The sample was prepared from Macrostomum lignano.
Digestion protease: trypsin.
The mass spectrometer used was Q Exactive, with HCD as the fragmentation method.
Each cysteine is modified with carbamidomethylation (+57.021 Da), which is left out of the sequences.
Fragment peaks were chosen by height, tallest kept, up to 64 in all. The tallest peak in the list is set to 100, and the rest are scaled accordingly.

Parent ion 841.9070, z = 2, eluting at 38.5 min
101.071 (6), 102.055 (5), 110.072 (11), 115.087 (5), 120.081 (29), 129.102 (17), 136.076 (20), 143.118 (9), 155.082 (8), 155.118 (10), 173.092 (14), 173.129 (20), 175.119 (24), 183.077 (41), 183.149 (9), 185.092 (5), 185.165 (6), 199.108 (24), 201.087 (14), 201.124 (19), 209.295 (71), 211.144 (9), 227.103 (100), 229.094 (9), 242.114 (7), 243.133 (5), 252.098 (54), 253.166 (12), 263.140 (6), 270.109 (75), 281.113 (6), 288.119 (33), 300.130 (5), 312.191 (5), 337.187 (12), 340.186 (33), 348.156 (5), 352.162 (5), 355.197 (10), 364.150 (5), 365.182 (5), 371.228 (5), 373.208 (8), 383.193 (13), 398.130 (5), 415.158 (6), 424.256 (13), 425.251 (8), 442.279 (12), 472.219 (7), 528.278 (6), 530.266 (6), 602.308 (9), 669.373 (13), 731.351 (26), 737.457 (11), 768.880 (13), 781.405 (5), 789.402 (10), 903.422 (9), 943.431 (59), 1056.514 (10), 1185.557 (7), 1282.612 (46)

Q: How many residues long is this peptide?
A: Length: 15 residues.

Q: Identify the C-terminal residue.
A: Arginine, symbol R.

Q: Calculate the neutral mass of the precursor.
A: 1681.799 Da; that is (m/z − 1.00728) times 2.

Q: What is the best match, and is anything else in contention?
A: EASIPEIPDECPGIR
Conf.: very strong, 99%

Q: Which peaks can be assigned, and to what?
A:
102.055,a1
173.092,a2
175.119,y1
183.077,b2-H2O
201.087,b2
270.109,b3-H2O
288.119,b3
340.186,internal IPE
383.193,b4-H2O
425.251,y4-NH3
442.279,y4
472.219,y8^2+
602.308,y5
731.351,y6
943.431,y8
1056.514,y9
1185.557,y10
1282.612,y11

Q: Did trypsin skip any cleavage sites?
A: It has none.

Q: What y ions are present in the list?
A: y1, y4, y5, y6, y8, y9, y10 and y11.

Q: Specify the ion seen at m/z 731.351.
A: The ion at m/z 731.351 is y6, corresponding to the last 6 residues (ECPGIR), charge 1+.